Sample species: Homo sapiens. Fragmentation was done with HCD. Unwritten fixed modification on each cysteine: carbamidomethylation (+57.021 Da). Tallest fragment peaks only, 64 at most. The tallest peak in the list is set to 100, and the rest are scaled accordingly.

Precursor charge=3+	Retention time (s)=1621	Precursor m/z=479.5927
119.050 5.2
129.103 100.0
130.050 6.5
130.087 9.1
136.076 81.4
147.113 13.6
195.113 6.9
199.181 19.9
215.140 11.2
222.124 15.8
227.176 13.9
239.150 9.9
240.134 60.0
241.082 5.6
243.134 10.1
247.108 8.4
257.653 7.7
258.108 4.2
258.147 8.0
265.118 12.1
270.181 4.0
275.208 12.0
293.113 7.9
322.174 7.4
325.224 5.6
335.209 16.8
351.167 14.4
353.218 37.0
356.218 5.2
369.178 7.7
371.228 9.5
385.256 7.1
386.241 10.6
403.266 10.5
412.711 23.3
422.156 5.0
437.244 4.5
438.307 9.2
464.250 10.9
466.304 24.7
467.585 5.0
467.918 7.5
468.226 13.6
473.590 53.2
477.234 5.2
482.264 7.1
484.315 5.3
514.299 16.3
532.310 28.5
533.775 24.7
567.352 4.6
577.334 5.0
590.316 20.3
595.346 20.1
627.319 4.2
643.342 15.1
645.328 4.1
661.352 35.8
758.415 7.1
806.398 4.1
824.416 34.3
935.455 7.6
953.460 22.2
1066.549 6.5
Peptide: Q[Deamidated]KILEYEEQKK [high]
Chemical formula: C64H105N15O22 | Protein match: DENN domain-containing protein 2D (DENND2D, Q9H6A0) | Taxon: Homo sapiens | Order not fixed by the main ion series: Q1-K2
Assignments: 129.10 [y1-H2O], 130.09 [y1-NH3], 136.08 [imm. Y], 147.11 [y1], 199.18 [int. IL-CO], 215.14 [int. LE-CO], 227.18 [int. IL], 240.13 [b2-H2O], 243.13 [int. LE], 257.65 [y4-H2O(2+)], 258.11 [int. EQ], 258.15 [b2], 265.12 [int. EY-CO], 275.21 [y2], 293.11 [int. EY], 322.17 [y5-H2O(2+)], 353.22 [b3-H2O], 356.22 [int. ILE], 371.23 [b3], 385.26 [y3-H2O], 386.24 [y3-NH3], 403.27 [y3], 412.71 [y6(2+)], 422.16 [int. EYE], 466.30 [b4-H2O], 468.23 [y7-H2O(2+)], 473.59 [p-H2O(3+)], 477.23 [y7(2+)], 484.32 [b4], 514.30 [y4-H2O], 532.31 [y4], 533.78 [y8(2+)], 590.32 [y9(2+)], 595.35 [b5-H2O], 643.34 [y5-H2O], 661.35 [y5], 758.42 [b6-H2O], 806.40 [y6-H2O], 824.42 [y6], 935.46 [y7-H2O], 953.46 [y7], 1066.55 [y8]